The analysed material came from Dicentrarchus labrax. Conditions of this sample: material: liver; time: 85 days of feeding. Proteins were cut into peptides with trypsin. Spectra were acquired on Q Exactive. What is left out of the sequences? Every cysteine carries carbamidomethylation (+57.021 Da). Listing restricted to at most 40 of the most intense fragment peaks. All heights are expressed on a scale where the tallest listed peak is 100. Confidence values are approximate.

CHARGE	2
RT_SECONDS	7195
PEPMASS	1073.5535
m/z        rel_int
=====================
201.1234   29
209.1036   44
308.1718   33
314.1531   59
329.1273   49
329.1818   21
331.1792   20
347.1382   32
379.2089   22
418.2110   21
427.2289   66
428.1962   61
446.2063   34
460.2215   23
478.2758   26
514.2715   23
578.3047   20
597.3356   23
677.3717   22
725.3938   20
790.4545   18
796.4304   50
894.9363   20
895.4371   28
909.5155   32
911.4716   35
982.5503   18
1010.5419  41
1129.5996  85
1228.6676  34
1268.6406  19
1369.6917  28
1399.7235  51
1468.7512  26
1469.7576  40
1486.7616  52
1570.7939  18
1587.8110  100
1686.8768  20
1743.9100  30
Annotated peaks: 427.2289: y4+, 597.3356: y6+ +GI, 725.3938: y7+ +Q, 796.4304: y8+ +A, 909.5155: y9+ +L, 1129.5996: y11+ +GY, 1228.6676: y12+ +V, 1399.7235: y14+ +GN, 1486.7616: y15+ +S, 1587.8110: y16+ +T, 1686.8768: y17+ +V, 1743.9100: y18+ +G, 201.1234: b2+ +IS, 460.2215: b5+ +MAG, 1468.7512: y15-H2O+, 1570.7939: y16-NH3+, 314.1531: b3-H2O+, 209.1036: internal HA, 308.1718: internal GIH, 329.1818: internal AGVT, 347.1382: internal SMAG, 379.2089: internal GIHA, 1469.7576: y15-H2O+ isotope
Peptide: ISMAGVTSGNVGYLAQGIHAVT [very high]
Calculated monoisotopic mass: 2145.0888 Da
Precursor mass error: +1.7 ppm
Backbone bonds with an ion: 13 of 21
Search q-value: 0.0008
Neutral mass: 2145.092 Da
Peptide ends: one end was not made by the enzyme